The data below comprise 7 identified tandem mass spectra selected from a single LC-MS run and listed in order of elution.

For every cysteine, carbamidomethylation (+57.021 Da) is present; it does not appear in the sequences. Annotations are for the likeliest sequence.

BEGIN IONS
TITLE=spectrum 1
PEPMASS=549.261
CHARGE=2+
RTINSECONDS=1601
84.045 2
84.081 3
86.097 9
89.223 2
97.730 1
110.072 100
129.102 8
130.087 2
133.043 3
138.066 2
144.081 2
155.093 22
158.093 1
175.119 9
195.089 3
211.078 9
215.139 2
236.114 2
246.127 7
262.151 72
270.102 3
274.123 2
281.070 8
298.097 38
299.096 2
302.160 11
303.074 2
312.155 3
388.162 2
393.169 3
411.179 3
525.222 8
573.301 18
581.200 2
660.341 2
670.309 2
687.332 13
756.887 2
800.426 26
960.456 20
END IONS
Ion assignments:
175.119: y1
262.151: y2
573.301: y5
800.426: y7
960.456: y8
298.097: b2
411.179: b3
525.222: b4
158.093: y1-NH3
670.309: y6-NH3
393.169: b3-H2O
270.102: a2
246.127: internal-CI-CO
274.123: internal-CI
312.155: internal-PVD
388.162: internal-CIN
86.097: immonium L/I
110.072: immonium H
133.043: immonium C(cam)
Ranked matches: {"HCINPVDSR": 0.99}
Theoretical neutral mass: 1096.5084 Da; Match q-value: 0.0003

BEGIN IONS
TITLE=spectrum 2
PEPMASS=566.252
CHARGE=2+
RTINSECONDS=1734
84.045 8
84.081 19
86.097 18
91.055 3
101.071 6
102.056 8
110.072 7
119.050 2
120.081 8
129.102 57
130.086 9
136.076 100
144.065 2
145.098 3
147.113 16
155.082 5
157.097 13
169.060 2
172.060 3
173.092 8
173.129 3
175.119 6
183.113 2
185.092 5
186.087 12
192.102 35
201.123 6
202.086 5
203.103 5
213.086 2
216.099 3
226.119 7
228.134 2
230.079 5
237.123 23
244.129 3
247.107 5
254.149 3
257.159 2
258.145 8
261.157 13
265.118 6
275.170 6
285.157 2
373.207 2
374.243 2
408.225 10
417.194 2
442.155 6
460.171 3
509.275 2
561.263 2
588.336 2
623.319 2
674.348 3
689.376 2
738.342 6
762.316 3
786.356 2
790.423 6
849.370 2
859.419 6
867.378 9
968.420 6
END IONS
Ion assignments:
147.113: y1
261.157: y2
408.225: y3
509.275: y4
623.319: y5
738.342: y6
867.378: y7
968.420: y8
265.118: b2
129.102: y1-H2O
130.086: y1-NH3
244.129: y2-NH3
849.370: y7-H2O
247.107: b2-H2O
237.123: a2
216.099: internal-NT
230.079: internal-DN
460.171: internal-TEDN
84.045: immonium E-H2O
84.081: immonium K-NH3
102.056: immonium E
120.081: immonium F
136.076: immonium Y
Ranked matches: {"YTEDNTFNK": 0.99}
Theoretical neutral mass: 1130.4880 Da; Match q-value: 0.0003

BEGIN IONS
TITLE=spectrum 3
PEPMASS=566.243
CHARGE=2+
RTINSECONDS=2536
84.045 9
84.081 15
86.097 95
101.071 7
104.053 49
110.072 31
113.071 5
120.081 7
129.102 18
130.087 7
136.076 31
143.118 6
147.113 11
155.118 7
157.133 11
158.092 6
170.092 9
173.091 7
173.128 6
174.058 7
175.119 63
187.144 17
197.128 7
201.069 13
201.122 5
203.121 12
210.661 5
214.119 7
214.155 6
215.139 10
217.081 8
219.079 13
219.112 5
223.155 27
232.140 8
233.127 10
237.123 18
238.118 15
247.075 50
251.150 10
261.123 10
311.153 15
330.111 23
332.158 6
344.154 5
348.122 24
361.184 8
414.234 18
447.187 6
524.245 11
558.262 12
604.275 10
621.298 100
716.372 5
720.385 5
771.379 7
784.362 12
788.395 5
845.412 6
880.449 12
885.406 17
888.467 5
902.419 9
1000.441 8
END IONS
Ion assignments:
175.119: y1
361.184: y3
524.245: y4
621.298: y5
311.153: y5^2+
784.362: y6
885.406: y7
1000.441: y8
247.075: b2
348.122: b3
158.092: y1-NH3
344.154: y3-NH3
604.275: y5-NH3
330.111: b3-H2O
219.079: a2
217.081: internal-DT
233.127: internal-YP-CO
261.123: internal-YP
332.158: internal-PYA
447.187: internal-PYAD
104.053: immonium M
136.076: immonium Y
Ranked matches: {"MDTYPYADR": 0.99}
Theoretical neutral mass: 1130.4703 Da; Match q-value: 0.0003

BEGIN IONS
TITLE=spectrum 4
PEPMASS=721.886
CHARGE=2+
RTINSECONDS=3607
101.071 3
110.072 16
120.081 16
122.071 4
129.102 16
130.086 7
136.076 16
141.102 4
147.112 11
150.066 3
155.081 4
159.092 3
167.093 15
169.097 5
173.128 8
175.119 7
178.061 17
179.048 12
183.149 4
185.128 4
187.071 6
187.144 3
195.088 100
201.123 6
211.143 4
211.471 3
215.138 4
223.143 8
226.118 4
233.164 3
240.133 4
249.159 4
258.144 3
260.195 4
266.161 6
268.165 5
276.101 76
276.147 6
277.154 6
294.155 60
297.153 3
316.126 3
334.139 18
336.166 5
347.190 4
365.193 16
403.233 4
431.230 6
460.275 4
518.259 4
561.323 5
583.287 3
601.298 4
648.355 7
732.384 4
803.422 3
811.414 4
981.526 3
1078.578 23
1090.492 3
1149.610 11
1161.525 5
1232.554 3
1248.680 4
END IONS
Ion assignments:
147.112: y1
347.190: y3
460.275: y4
561.323: y5
648.355: y6
811.414: y7
981.526: y9
1078.578: y10
1149.610: y11
1248.680: y12
195.088: b2
294.155: b3
365.193: b4
129.102: y1-H2O
130.086: y1-NH3
258.144: y2-H2O
276.147: b3-H2O
167.093: a2
266.161: a3
141.102: internal-AP-CO
155.081: internal-PG
169.097: internal-AP
185.128: internal-LA
187.144: internal-TL-CO
215.138: internal-TL
226.118: internal-APG
249.159: internal-LY-CO
268.165: internal-VAP
277.154: internal-LY
431.230: internal-PGLY
518.259: internal-PGLYS
110.072: immonium H
136.076: immonium Y
Ranked matches: {"GHVAPGLYSTLAEK": 0.99}
Theoretical neutral mass: 1441.7565 Da; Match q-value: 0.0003

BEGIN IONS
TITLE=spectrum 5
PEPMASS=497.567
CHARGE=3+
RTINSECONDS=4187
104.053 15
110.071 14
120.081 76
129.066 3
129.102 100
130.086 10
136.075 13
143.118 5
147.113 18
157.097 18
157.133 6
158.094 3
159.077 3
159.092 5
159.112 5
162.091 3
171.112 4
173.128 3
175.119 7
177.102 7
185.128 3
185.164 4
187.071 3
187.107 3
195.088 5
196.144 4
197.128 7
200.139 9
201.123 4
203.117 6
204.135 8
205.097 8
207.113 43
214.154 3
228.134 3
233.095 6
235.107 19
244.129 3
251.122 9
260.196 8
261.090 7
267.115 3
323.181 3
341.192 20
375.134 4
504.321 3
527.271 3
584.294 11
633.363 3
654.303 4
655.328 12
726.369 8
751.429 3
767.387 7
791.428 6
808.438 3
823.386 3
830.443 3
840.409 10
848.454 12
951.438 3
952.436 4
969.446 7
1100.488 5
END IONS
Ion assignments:
147.113: y1
204.135: y2
341.192: y3
527.271: y4
584.294: y5
655.328: y6
726.369: y7
840.409: y8
969.446: y9
1100.488: y10
157.097: b2
244.129: b3
130.086: y1-NH3
187.107: y2-NH3
323.181: y3-H2O
823.386: y8-NH3
951.438: y9-H2O
952.436: y9-NH3
129.102: a2
129.066: internal-AG
195.088: internal-HG
207.113: internal-SF-CO
233.095: internal-ME-CO
235.107: internal-SF
261.090: internal-ME
375.134: internal-MEN
104.053: immonium M
110.071: immonium H
120.081: immonium F
159.092: immonium W
Ranked matches: {"GVSFMENAAGWHGK": 0.99}
Theoretical neutral mass: 1489.6772 Da; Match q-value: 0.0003

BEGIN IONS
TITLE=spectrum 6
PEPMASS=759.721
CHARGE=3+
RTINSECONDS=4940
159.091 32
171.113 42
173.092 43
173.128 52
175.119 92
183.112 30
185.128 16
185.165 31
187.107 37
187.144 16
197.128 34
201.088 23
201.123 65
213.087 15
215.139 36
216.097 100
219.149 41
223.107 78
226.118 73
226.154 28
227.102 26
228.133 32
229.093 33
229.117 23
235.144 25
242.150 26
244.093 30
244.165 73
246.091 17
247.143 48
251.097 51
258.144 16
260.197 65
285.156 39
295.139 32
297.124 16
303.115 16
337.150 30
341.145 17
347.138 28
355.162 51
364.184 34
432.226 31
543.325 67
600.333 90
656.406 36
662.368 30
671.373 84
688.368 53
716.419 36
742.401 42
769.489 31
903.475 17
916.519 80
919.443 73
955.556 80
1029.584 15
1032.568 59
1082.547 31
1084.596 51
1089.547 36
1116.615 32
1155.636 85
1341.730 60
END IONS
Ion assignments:
260.197: y2
600.333: y5
916.519: y8
1029.584: y9
1116.615: y10
1341.730: y13
671.373: y13^2+
1082.547: y20^2+
171.113: b2
285.156: b3
662.368: y13-H2O^2+
216.097: internal-GAS
226.118: internal-PGA
341.145: internal-PQD
Ranked matches: {"IGNNNEFFPGASISTKPQDLK": 0.90}
Theoretical neutral mass: 2276.1437 Da; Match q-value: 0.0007

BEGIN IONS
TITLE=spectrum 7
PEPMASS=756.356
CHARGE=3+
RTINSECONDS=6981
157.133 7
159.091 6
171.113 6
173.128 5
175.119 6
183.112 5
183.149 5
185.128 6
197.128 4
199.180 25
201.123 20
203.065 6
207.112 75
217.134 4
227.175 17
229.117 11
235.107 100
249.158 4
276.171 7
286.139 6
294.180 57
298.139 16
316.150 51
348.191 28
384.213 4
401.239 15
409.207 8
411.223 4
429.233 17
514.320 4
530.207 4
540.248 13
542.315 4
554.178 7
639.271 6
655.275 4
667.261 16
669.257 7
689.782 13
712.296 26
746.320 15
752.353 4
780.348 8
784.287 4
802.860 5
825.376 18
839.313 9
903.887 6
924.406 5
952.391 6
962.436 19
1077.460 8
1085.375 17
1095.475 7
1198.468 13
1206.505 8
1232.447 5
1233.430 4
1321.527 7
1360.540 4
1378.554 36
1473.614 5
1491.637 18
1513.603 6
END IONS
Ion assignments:
294.180: y2
409.207: y3
540.248: y4
655.275: y5
712.296: y6
825.376: y7
962.436: y8
1077.460: y9
1206.505: y10
1321.527: y11
1378.554: y12
689.782: y12^2+
1491.637: y13
746.320: y13^2+
802.860: y14^2+
903.887: y16^2+
235.107: b2
348.191: b3
276.171: y2-H2O
1360.540: y12-H2O
1473.614: y13-H2O
207.112: a2
157.133: internal-AI-CO
171.113: internal-LG
173.128: internal-LS-CO
183.112: internal-LS-H2O
185.128: internal-AI
199.180: internal-IL-CO
201.123: internal-LS
203.065: internal-SD
227.175: internal-IL
229.117: internal-DI
286.139: internal-LGD
298.139: internal-LSD-H2O
316.150: internal-LSD
429.233: internal-ILSD
Ranked matches: {"YAILSDILGDEDHLGDMDFK": 0.99}
Theoretical neutral mass: 2266.0464 Da; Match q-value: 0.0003

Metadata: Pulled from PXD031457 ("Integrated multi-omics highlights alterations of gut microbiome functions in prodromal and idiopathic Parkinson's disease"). Conditions of this sample: organism: human gut metagenome; material: feces. Proteolysis was carried out with trypsin. Mass spectrometer: Q Exactive HF.